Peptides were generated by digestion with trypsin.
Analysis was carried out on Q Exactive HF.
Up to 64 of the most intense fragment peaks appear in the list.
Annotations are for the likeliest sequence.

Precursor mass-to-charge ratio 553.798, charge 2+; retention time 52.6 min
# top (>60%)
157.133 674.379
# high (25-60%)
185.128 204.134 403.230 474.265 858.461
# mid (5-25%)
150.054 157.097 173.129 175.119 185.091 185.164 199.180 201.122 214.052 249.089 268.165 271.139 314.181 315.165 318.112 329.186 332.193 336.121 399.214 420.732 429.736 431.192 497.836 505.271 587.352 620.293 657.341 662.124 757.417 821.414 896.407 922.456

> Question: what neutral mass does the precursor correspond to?
With 1.00728 as the proton mass, (m/z − 1.00728) × 2 = 1105.581 Da.

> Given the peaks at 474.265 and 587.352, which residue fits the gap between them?
Subtraction gives 113.087, which matches the residue mass of leucine or isoleucine (L/I) (113.084).

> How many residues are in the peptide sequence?
Number of residues: 11.

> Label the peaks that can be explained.
157.13: a2; 173.13: int SL-CO; 185.13: b2; 201.12: int SL; 204.13: y2; 249.09: int TM(+15.99); 268.17: b3-H2O; 271.14: int AAQ; 314.18: y3-H2O; 315.17: y3-NH3; 318.11: int TM(+15.99)S-H2O; 329.19: y7-NH3²⁺; 332.19: y3; 336.12: int TM(+15.99)S; 403.23: y4; 474.27: y5; 587.35: y6; 674.38: y7; 757.42: y8-CH4SO; 821.41: y8; 858.46: y9-CH4SO; 922.46: y9

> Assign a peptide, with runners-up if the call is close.
AITM(+15.99)SLAAQGK
Confidence in the match: almost certain, 99%
Also possible: none

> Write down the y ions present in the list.
y2, y3, y4, y5, y6, y7, y8 and y9.